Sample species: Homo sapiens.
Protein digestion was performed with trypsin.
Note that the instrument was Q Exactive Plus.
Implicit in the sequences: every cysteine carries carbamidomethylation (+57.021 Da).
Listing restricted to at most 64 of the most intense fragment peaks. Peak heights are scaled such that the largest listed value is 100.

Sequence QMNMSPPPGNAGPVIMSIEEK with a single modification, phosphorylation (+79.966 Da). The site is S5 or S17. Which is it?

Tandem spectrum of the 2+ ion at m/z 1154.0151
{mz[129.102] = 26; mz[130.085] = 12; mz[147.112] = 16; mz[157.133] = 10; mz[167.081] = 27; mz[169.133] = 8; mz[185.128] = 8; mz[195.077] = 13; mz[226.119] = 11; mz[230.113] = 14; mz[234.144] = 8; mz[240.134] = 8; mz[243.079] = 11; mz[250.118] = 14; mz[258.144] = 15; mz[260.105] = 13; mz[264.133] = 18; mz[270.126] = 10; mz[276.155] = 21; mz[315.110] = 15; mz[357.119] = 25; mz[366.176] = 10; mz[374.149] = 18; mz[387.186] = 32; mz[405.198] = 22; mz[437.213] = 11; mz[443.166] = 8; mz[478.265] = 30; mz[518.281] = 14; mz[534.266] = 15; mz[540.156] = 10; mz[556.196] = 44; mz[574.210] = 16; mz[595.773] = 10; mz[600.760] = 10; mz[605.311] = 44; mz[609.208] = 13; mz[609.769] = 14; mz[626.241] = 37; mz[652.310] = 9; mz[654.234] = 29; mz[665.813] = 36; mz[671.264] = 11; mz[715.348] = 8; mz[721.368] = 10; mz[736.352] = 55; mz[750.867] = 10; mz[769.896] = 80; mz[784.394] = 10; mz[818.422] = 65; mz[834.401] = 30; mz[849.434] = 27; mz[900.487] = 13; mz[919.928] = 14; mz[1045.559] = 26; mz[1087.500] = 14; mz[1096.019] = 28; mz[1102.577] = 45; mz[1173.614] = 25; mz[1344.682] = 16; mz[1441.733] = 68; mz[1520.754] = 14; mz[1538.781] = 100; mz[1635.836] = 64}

Localized to S5: QMNMS[Phospho]PPPGNAGPVIMSIEEK. y15^2+ at 769.896, y14 at 1441.733 and y15 at 1538.781: consistent with S5, not with S17.

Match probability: 0.98
Peak labels: 147.112 (y1 +K); 276.155 (y2 +E); 405.198 (y3 +E); 518.281 (y4 +I); 605.311 (y5 +S); 736.352 (y6 +M); 849.434 (y7 +I); 1045.559 (y9 +PV); 1102.577 (y10 +G); 1173.614 (y11 +A); 1344.682 (y13 +GN); 1441.733 (y14 +P); 721.368 (y14^2+); 1538.781 (y15 +P); 769.896 (y15^2+); 1635.836 (y16 +P); 818.422 (y16^2+); 260.105 (b2 +QM); 374.149 (b3 +N); 129.102 (y1-H2O); 130.085 (y1-NH3); 258.144 (y2-H2O); 387.186 (y3-H2O); 243.079 (b2-NH3); 357.119 (b3-NH3); 574.210 (b5-H3PO4); 671.264 (b6-H3PO4); 226.119 (internal AGP); 366.176 (internal PPGN); 437.213 (internal PPGNA); 534.266 (internal PPPGNA)